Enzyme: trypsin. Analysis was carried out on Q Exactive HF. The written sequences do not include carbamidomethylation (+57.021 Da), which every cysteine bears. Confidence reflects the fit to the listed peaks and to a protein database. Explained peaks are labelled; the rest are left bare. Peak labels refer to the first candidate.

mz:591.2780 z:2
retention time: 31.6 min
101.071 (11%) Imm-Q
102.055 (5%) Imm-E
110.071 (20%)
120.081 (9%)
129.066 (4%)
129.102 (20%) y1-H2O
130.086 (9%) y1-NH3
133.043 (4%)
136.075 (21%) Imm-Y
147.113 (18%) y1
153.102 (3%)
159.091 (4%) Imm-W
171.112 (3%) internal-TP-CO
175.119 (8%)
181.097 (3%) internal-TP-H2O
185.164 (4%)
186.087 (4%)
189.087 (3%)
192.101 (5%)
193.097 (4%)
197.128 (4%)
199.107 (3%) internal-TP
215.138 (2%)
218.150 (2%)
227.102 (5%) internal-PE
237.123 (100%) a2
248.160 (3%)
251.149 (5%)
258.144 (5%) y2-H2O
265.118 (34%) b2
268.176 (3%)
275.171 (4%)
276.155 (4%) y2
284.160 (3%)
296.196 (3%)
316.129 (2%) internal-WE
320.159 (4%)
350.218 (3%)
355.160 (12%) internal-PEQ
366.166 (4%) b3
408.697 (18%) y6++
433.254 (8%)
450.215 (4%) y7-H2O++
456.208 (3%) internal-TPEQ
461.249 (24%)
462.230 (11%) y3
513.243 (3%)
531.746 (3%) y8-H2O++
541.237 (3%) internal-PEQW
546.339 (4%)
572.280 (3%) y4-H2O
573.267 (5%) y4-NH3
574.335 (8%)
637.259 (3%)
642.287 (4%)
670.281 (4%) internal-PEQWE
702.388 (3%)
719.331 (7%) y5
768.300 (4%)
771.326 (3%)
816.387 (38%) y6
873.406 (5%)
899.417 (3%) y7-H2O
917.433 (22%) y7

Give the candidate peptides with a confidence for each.
#1 TYTPEQWEK (prob. 0.99)

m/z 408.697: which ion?
What appears at m/z 408.697 is y6++, namely the last 6 residues (PEQWEK), charge 2+.

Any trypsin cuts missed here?
Count: 0.

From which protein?
Protein BOLA2-like (LOC116288837, A0A6P8HG30, Actinia tenebrosa), residues 74 to 82.

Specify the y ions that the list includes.
y1, y2, y3, y5, y6 and y7.